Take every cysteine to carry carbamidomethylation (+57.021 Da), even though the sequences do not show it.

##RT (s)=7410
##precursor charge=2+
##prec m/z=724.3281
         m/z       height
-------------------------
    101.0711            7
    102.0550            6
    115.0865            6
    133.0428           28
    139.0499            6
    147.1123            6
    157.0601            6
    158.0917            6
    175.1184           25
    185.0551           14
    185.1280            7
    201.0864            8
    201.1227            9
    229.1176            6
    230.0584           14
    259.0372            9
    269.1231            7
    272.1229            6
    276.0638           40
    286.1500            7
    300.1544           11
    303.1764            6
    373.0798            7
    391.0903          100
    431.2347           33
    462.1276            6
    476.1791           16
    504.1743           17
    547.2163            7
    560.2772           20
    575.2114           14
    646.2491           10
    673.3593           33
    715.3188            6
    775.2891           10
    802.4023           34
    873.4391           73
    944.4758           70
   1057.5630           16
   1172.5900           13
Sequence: CDDLAAELEGAQR (99%)
Modified residues: only the fixed ones | Calculated mass: 1446.6409 Da | Error: +0.5 ppm | Intensity explained: 90% | Backbone bonds with an ion: 10 of 12 | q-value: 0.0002 | Order not shown by the fragments: C1-D2, G10-A11
Interpreted peaks:
- imm Q, 101.0711
- imm E, 102.0550
- a1, 133.0428
- y1-NH3, 158.0917
- y1, 175.1184
- int(LA), 185.1280
- int(AE), 201.0864
- int(DL-CO), 201.1227
- int(DL), 229.1176
- int(AAE), 272.1229
- b2, 276.0638
- y2-NH3, 286.1500
- int(DLA), 300.1544
- y2, 303.1764
- b3-H2O, 373.0798
- b3, 391.0903
- y4, 431.2347
- a4, 476.1791
- b4, 504.1743
- a5, 547.2163
- y5, 560.2772
- b5, 575.2114
- b6, 646.2491
- y6, 673.3593
- prec-H2O 2+, 715.3188
- b7, 775.2891
- y7, 802.4023
- y8, 873.4391
- y9, 944.4758
- y10, 1057.5630
- y11, 1172.5900

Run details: Taxonomy: Brugia malayi. Conditions of this sample: material: whole worms; time: adult male; treatment: PNGase F deglycosylation in 18O water; extract: total tryptic peptides (no enrichment). enzyme=trypsin. The peptides were measured on Q Exactive.